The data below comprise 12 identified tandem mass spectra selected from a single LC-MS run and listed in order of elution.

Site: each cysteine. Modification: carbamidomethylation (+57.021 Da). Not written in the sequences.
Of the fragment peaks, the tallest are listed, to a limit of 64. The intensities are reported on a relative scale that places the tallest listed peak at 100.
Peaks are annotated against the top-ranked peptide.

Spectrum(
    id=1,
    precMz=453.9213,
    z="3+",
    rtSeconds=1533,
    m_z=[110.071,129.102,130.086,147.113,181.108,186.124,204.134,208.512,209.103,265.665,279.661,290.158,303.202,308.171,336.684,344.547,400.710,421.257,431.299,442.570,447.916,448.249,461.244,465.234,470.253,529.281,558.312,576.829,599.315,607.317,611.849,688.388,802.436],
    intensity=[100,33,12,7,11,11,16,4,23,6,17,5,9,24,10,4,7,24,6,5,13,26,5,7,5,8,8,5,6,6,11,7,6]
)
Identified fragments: 147.113 = y1, 204.134 = y2, 303.202 = y3, 431.299 = y4, 688.388 = y6, 802.436 = y7, 470.253 = y8++, 611.849 = y11++, 209.103 = b2, 308.171 = b3, 421.257 = b4, 558.312 = b5, 279.661 = b5++, 336.684 = b6++, 400.710 = b7++, 465.234 = b8++, 529.281 = b9++, 607.317 = b11++, 129.102 = y1-H2O, 130.086 = y1-NH3, 186.124 = y2-H2O, 461.244 = y8-H2O++, 290.158 = b3-H2O, 181.108 = a2, 447.916 = parent-H2O+++, 448.249 = parent-NH3+++, 110.071 = H immonium
Peptide call: HAVLHNQEKVGK
Certainty: firm
Other contenders: none
Modifications: none; Elemental formula: C59H98N20O17; Monoisotopic mass: 1358.7419 Da; Mass error: +0.1 ppm; Observed mass: 1358.742 Da; Order taken from the database: none

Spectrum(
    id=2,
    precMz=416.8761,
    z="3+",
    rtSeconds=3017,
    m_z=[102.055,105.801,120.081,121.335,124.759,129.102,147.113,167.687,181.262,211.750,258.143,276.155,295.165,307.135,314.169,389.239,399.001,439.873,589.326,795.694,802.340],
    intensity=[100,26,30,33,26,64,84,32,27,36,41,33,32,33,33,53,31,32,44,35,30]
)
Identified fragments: 147.113 = y1, 276.155 = y2, 389.239 = y3, 295.165 = y5++, 129.102 = y1-H2O, 258.143 = y2-H2O, 314.169 = internal-AEL, 102.055 = E immonium
Peptide call: KMAEEAAELEK
Certainty: good
Other contenders: none
Modifications: none; Elemental formula: C52H89N13O20S; Monoisotopic mass: 1247.6068 Da; Mass error: -0.2 ppm; Observed mass: 1247.606 Da; Order taken from the database: K1-A6, A7-E8

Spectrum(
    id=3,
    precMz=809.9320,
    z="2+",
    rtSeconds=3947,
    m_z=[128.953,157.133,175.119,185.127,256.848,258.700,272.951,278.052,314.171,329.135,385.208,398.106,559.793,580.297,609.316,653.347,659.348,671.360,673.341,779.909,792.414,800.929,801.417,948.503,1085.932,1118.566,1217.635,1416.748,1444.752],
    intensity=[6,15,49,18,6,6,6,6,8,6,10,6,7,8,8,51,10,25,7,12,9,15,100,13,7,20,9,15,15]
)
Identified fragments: 175.119 = y1, 671.360 = y5, 653.347 = y11++, 185.127 = b2, 314.171 = b3, 385.208 = b4, 948.503 = b9, 580.297 = b11++, 673.341 = b12++, 1444.752 = b13, 1118.566 = y9-NH3, 1217.635 = y10-NH3, 609.316 = y10-NH3++, 157.133 = a2, 1416.748 = a13, 800.929 = parent-H2O++, 801.417 = parent-NH3++
Peptide call: ALEAVGNRHPNWVR
Certainty: firm
Other contenders: none
Modifications: none; Elemental formula: C71H111N25O19; Monoisotopic mass: 1617.8488 Da; Mass error: +0.4 ppm; Observed mass: 1617.849 Da; Order taken from the database: A1-L2, V5-H9, P10-N11

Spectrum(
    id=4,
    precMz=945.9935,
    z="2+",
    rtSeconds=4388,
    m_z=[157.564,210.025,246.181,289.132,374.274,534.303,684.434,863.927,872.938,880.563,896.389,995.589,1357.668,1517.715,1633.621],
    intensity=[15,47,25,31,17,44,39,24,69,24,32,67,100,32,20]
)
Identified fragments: 246.181 = y2, 374.274 = y3, 534.303 = y4, 896.389 = y7, 684.434 = b6, 880.563 = b8, 995.589 = b9, 1357.668 = b12, 1517.715 = b13, 872.938 = b15++, 863.927 = b15-H2O++, 289.132 = internal-CK
Peptide call: LSILTRPVDCSDCKVK
Certainty: good
Other contenders: none
Modifications: only the fixed ones; Elemental formula: C79H139N23O26S2; Monoisotopic mass: 1889.9703 Da; Mass error: +1.1 ppm; Observed mass: 1889.972 Da; Order taken from the database: L1-R6, P7-V8, C10-D12

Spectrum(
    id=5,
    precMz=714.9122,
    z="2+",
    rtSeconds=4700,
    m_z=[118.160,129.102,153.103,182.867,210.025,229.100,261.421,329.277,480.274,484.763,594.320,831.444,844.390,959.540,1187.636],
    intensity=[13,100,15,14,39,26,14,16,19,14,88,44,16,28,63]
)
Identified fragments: 831.444 = y7, 959.540 = y8, 480.274 = y8++, 1187.636 = y10, 594.320 = y10++, 229.100 = internal-PM
Peptide call: KLPMKGVNWVTR
Certainty: good
Other contenders: none
Modifications: none; Elemental formula: C65H109N19O15S; Monoisotopic mass: 1427.8071 Da; Mass error: +1.9 ppm; Observed mass: 1427.810 Da; Order taken from the database: K1-L2, P3-M4, G6-R12

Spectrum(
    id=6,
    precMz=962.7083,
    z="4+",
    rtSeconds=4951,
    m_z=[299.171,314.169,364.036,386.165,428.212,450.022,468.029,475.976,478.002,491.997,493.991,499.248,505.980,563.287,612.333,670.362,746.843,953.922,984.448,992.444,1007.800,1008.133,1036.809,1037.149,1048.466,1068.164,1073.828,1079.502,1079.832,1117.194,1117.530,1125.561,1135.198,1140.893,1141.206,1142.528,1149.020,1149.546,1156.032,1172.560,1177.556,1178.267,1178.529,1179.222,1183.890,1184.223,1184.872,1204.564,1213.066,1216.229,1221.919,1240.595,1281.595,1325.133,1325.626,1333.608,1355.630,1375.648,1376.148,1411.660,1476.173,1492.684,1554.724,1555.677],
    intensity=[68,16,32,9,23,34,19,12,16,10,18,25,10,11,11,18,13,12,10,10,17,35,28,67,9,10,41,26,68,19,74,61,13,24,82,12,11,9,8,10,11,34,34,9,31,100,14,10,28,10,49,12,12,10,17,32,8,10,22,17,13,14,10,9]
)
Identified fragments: 670.362 = y5, 1125.561 = y10, 563.287 = y10++, 1240.595 = y11, 1355.630 = y12, 1492.684 = y13, 746.843 = y13++, 1177.556 = y23++, 1213.066 = y24++, 1281.595 = y25++, 1325.133 = y26++, 1375.648 = y27++, 1007.800 = y30+++, 1554.724 = y31++, 1036.809 = y31+++, 1079.502 = y32+++, 1117.194 = y33+++, 1140.893 = y34+++, 1183.890 = y35+++, 299.171 = b3, 428.212 = b4, 499.248 = b5, 612.333 = b6, 1204.564 = y24-NH3++, 314.169 = internal-AIE, 1008.133 = y30+++ isotope, 1037.149 = y31+++ isotope, 1079.832 = y32+++ isotope, 1184.223 = y35+++ isotope, 1325.626 = y26++ isotope, 1376.148 = y27++ isotope
Peptide call: NAIEALQSAEATSHAASSATSGTAKHDDPAATDEKHTR
Certainty: good
Other contenders: none
Modifications: none; Elemental formula: C156H251N51O63; Monoisotopic mass: 3846.8005 Da; Mass error: +0.9 ppm; Protein match: Mitochondrial SSU ribosomal protein (ECC02_002768, A0A7J6YC73); Species: Trypanosoma cruzi; Observed mass: 3846.804 Da; Order taken from the database: N1-I3, A9-A11, A16-K25, P29-D33, E34-R38

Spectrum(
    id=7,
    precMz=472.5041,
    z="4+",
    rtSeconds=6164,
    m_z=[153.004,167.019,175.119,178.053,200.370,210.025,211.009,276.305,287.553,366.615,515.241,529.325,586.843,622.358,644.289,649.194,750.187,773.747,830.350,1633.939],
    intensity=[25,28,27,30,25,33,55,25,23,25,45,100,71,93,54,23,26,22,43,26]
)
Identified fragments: 175.119 = y1, 529.325 = y10++, 586.843 = y11++, 622.358 = y12++, 515.241 = b5, 644.289 = b6, 830.350 = b8
Peptide call: KGDDVEADLSGRLVSAVR
Certainty: good
Other contenders: none
Modifications: none; Elemental formula: C78H135N25O29; Monoisotopic mass: 1885.9858 Da; Mass error: +0.8 ppm; Observed mass: 1885.987 Da; Order taken from the database: K1-V5, L9-V17

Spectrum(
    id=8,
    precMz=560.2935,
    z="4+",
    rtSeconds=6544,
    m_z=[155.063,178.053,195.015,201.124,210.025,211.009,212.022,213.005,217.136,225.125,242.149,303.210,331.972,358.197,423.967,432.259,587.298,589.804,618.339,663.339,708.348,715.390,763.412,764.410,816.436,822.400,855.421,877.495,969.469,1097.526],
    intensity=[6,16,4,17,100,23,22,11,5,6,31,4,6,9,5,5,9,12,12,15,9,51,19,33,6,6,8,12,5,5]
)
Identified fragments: 303.210 = y2, 432.259 = y3, 618.339 = y4, 715.390 = y5, 358.197 = y5++, 816.436 = y6, 589.804 = b10++, 663.339 = b11++, 201.124 = a2, 708.348 = internal-PMRPPE
Peptide call: DLKNPMRPPEFPTPWERK
Certainty: good
Other contenders: none
Modifications: none; Elemental formula: C102H156N28O27S; Monoisotopic mass: 2237.1415 Da; Mass error: +1.5 ppm; Observed mass: 2237.145 Da; Order taken from the database: D1-E10, R17-K18

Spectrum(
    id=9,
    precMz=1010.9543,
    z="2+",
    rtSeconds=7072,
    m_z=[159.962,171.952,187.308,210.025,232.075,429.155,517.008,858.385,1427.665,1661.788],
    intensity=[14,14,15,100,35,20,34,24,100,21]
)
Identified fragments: 858.385 = y6, 1427.665 = y11, 1661.788 = y13, 232.075 = b2, 429.155 = b4-H2O
Peptide call: ACQSFPEMLVCYKEMK
Certainty: good
Other contenders: none
Modifications: only the fixed ones; Elemental formula: C87H137N21O26S4; Monoisotopic mass: 2019.8926 Da; Mass error: +0.7 ppm; Observed mass: 2019.894 Da; Order taken from the database: A1-C2, S4-F5, P6-V10, C11-K16

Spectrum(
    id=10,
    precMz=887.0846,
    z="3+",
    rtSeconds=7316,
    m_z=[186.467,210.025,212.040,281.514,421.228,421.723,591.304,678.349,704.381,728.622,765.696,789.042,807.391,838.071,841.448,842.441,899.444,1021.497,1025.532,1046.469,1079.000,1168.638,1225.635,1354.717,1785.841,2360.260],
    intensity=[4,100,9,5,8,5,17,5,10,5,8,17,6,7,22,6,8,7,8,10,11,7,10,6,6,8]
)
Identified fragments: 591.304 = y4, 704.381 = y5, 841.448 = y6, 421.228 = y6++, 1168.638 = y9, 1225.635 = y10, 807.391 = y13++, 899.444 = y15++, 1021.497 = y17++, 1079.000 = y18++, 789.042 = y20+++, 1046.469 = b9
Peptide call: FFAHDEDLACVEGDLVHIKQCR
Certainty: good
Other contenders: none
Modifications: only the fixed ones; Elemental formula: C115H175N33O36S2; Monoisotopic mass: 2658.2319 Da; Mass error: +0.0 ppm; Observed mass: 2658.232 Da; Order taken from the database: A3-H4, E6-D7, L8-A9, C10-E12, D14-V16, K19-R22

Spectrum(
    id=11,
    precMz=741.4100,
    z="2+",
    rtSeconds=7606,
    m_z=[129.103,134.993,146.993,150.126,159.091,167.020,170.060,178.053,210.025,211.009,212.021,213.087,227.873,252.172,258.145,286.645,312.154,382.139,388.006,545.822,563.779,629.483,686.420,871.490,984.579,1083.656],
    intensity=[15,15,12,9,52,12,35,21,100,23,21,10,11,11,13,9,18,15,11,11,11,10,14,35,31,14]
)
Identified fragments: 686.420 = y6, 871.490 = y8, 984.579 = y9, 1083.656 = y10, 129.103 = y1-H2O, 258.145 = y2-NH3, 312.154 = internal-PDV, 159.091 = W immonium
Peptide call: WPDVINAAVQIQK
Certainty: good
Other contenders: none
Modifications: none; Elemental formula: C68H108N18O19; Monoisotopic mass: 1480.8038 Da; Mass error: +1.1 ppm; Observed mass: 1480.805 Da; Order taken from the database: W1-D3, N6-A7, A8-K13

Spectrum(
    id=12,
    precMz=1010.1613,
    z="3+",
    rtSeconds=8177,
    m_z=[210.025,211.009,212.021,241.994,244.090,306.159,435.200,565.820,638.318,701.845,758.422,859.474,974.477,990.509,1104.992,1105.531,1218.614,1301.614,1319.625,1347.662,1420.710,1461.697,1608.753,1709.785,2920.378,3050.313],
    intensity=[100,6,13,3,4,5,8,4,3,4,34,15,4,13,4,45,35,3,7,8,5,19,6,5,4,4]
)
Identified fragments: 306.159 = y2, 435.200 = y3, 758.422 = y6, 859.474 = y7, 990.509 = y8, 1347.662 = y11, 1461.697 = y12, 1608.753 = y13, 974.477 = b9, 1105.531 = b10, 1218.614 = b11, 1319.625 = b12, 1420.710 = b13, 1301.614 = b12-H2O, 701.845 = b13-H2O++
Peptide call: LKASQNTCAMLTTFNEIDMTPLIEMR
Certainty: good
Other contenders: none
Modifications: only the fixed ones; Elemental formula: C128H214N34O42S4; Monoisotopic mass: 3027.4538 Da; Mass error: +2.7 ppm; Observed mass: 3027.462 Da; Order taken from the database: L1-A9, E16-D18, P21-I23, M25-R26

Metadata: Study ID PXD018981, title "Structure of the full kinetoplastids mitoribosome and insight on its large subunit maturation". Organisms in this study: Leishmania tarentolae and Trypanosoma cruzi cruzi. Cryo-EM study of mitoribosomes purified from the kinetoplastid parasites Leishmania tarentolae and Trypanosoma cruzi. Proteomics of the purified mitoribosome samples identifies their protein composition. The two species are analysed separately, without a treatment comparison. Protein cleavage by trypsin. Instrument used: Q Exactive.